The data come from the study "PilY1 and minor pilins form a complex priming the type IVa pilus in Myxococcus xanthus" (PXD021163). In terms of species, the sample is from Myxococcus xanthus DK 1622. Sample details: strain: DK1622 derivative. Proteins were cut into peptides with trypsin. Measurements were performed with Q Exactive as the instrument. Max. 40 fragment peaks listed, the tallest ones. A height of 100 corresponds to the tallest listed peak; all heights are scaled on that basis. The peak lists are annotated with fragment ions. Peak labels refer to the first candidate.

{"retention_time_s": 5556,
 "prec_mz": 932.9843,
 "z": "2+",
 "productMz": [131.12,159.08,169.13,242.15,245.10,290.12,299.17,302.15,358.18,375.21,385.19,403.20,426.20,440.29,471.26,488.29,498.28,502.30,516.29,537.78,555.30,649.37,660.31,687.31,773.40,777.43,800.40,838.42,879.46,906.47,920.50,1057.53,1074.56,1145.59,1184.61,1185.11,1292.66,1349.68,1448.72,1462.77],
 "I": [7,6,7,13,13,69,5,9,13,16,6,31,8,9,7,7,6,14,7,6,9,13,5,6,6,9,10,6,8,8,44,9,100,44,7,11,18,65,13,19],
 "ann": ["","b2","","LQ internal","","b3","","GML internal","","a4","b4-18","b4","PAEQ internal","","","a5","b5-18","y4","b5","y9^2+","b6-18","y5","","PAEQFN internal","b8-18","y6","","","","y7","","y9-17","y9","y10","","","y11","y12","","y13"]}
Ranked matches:
1) TGMLLGFAPAEQFNLQK 99%
Modifications: none
Formula: C85H133N21O24S
Monoisotopic mass: 1863.9553 Da
Mass error: -0.7 ppm
Share of listed intensity explained: 75%
From protein: CENP-V/GFA domain-containing protein (MXAN_5977, Q1CZR1)
Position in protein: 52-68
Protein's organism: Myxococcus xanthus
Neutral mass: 1863.954 Da
Residues whose order the peaks leave open: T1-G2, P9-A10, N14-K17